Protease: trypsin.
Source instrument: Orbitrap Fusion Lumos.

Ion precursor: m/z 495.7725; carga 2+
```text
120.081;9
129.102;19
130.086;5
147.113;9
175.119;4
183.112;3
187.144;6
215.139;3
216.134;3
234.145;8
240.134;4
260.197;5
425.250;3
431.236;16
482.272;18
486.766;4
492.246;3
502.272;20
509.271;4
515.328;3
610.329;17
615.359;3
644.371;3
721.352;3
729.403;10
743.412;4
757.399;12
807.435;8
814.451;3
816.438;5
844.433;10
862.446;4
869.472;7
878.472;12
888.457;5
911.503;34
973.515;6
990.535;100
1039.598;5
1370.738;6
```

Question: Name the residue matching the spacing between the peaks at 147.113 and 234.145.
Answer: The gap comes to 87.032. The residue that fits is serine (S), residue mass 87.032.

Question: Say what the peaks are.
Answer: y(1) at 147.113; y(2) at 234.145; y(4) at 509.271; y(6) at 721.352; b(4) at 482.272; b(5) at 610.329; b(6) at 757.399; b(7) at 844.433; y(1)-H2O at 129.102; y(1)-NH3 at 130.086; y(2)-H2O at 216.134; y(4)-NH3 at 492.246; a(6) at 729.403; a(7) at 816.438; p-H2O^2+ at 486.766; p at 990.535; Imm-F at 120.081

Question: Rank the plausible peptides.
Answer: RLPDQFSK
Match probability: 0.99
Other contenders: none
Further peaks fit a co-eluting peptide: ITTEKPAGAIAGAQR [z=3] - y(1) at 175.119; b(2) at 215.139; y(4) at 431.236; y(5) at 502.272; y(6) at 615.359; y(8) at 743.412; y(9) at 814.451; b(9) at 869.472; y(10) at 911.503; y(11) at 1039.598; y(14) at 1370.738